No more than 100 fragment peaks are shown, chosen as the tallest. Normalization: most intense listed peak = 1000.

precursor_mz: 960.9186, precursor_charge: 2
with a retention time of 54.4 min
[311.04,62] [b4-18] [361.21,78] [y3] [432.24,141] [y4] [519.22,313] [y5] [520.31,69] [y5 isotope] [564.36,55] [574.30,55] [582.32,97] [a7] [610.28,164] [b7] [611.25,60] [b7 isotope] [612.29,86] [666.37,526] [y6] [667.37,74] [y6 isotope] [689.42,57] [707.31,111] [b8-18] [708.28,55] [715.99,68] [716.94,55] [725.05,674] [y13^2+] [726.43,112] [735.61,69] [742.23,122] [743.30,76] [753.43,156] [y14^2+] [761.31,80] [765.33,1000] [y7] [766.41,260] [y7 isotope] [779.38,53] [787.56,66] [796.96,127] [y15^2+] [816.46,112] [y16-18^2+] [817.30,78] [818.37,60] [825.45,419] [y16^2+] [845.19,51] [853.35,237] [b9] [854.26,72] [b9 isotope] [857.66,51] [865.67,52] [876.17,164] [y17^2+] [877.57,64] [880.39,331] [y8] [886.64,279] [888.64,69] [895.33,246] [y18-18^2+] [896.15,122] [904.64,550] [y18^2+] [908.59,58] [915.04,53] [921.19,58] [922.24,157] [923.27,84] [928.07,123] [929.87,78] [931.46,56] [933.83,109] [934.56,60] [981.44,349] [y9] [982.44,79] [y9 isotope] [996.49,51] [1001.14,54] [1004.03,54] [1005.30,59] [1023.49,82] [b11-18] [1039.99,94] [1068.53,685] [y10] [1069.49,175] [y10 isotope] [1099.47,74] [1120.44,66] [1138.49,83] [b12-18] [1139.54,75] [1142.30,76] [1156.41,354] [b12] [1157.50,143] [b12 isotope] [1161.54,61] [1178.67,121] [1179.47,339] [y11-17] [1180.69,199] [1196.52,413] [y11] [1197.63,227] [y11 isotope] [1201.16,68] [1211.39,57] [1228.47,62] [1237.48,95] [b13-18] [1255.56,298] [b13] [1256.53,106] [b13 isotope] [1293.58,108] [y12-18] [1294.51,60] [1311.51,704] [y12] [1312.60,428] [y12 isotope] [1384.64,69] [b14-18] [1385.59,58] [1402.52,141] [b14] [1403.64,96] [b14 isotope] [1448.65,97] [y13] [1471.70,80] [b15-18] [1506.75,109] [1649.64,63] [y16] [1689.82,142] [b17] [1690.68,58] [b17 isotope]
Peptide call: (+42.01)-AGTGSGHDQSTDVFSAEGR (99%)
Mods: acetylation on the N-terminus; Monoisotopic mass: 1919.8246 Da; Observed mass: 1919.823 Da

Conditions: Sample details: organism: Lotmaria passim; material: extracellular polymeric substances with extracellular vesicles from promastigotes; time: late-log phase; extract: 100,000 x g ultracentrifugation pellet, in-gel trypsin digest. Digestion: trypsin. Precursors were fragmented using CID; instrument: LTQ Orbitrap Velos. MS2 resolution: low (0.5 m/z tolerance).